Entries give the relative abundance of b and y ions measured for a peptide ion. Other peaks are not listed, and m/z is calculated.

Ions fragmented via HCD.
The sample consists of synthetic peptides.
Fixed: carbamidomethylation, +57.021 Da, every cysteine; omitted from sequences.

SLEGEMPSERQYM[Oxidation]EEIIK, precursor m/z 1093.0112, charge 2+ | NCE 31
147.113 : 600 "y1", 201.123 : 450 "b2", 260.197 : 1000 "y2", 373.281 : 300 "y3", 387.187 : 150 "b4", 516.230 : 500 "b5", 647.271 : 250 "b6", 769.880 : 250 "y12++", 835.400 : 450 "y13++", 842.353 : 300 "b14++"
906.874 : 500 "b15++", 928.432 : 450 "y15++", 963.416 : 250 "b16++", 1019.958 : 250 "b17++", 1116.499 : 200 "b10", 1407.621 : 300 "b12", 1538.752 : 250 "y12", 1812.741 : 450 "b15", 1925.826 : 450 "b16"

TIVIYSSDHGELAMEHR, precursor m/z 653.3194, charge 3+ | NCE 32
175.119 : 217 "y1", 215.139 : 1000 "b2", 312.178 : 361 "y2", 314.207 : 381 "b3", 427.292 : 31 "b4", 441.220 : 82 "y3", 540.256 : 351 "y9++", 572.261 : 113 "y4", 597.770 : 62 "y10++", 641.286 : 144 "y11++"
643.298 : 144 "y5", 684.802 : 392 "y12++", 756.382 : 144 "y6", 766.333 : 948 "y13++", 822.875 : 619 "y14++", 823.890 : 299 "b15++", 872.410 : 887 "y15++", 885.425 : 62 "y7", 942.446 : 351 "y8", 1079.505 : 165 "y9"
1194.532 : 41 "y10", 1202.569 : 10 "b11", 1281.564 : 52 "y11", 1368.596 : 62 "y12", 1531.659 : 41 "y13"

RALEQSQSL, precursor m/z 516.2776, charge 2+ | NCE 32
132.102 : 610 "y1", 219.134 : 770 "y2", 299.669 : 180 "b5++", 341.230 : 220 "b3", 343.185 : 120 "b6++", 450.730 : 190 "b8++", 470.272 : 660 "b4", 598.331 : 850 "b5", 685.363 : 490 "b6", 813.421 : 1000 "b7"
900.453 : 250 "b8"